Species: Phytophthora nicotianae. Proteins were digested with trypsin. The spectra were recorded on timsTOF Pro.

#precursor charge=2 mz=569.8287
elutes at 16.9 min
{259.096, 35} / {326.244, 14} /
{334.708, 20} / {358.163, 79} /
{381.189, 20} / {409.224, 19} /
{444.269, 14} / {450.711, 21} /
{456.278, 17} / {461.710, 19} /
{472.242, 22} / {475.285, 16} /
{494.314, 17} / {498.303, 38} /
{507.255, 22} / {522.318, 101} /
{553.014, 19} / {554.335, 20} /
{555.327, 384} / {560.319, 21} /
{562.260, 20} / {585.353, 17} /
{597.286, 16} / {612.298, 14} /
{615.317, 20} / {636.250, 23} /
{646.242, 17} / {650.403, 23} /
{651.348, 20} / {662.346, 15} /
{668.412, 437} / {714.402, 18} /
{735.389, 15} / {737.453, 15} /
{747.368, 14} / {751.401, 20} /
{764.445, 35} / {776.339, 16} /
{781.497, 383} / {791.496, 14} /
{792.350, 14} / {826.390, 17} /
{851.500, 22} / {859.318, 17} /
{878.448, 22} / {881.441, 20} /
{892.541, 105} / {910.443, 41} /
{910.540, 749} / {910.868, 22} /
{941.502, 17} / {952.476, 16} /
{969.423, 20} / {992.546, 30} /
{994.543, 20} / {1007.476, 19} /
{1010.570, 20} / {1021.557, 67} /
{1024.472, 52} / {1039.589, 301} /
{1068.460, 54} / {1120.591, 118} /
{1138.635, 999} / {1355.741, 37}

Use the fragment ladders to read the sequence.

Taking the precursor at m/z 569.8287 with its charge of 2+, we get a neutral mass of 1137.643 Da.

Series: y; read from: C-terminus; start: water plus a proton (19.018):
y ion 498.303: +479.285 = an open gap
y ion 555.327: +57.024 = G
y ion 668.412: +113.085 = L/I
y ion 781.497: +113.085 = L/I
y ion 910.540: +129.043 = E
y ion 1039.589: +129.049 = E
Subtract the last y ion from the whole peptide (MH+): 99.06 = V

Beginning at a proton (1.007), read the b ions from the N-terminus:
b ion 358.163: +357.156 = an open gap
b ion 992.546: +634.383 = an open gap
Delta (MH+ - H2O - last b): 128.09 = K

Joining the ladders at b 992.546 and y 498.303: 351.19 = an open gap

Partial sequence: VEELLG[351.19]K. I and L are not distinguished.

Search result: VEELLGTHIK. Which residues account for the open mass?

351.19 = THI (calculated 351.191)
The peptide's calculated mass is 1137.639 Da.

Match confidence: secure
Annotated peaks: 259.096 (int(EE)); 334.708 (y6²⁺); 358.163 (b3); 409.224 (int(LGTH)); 498.303 (y4); 555.327 (y5); 650.403 (y6-H2O); 668.412 (y6); 781.497 (y7); 910.540 (y8); 992.546 (b9); 1039.589 (y9)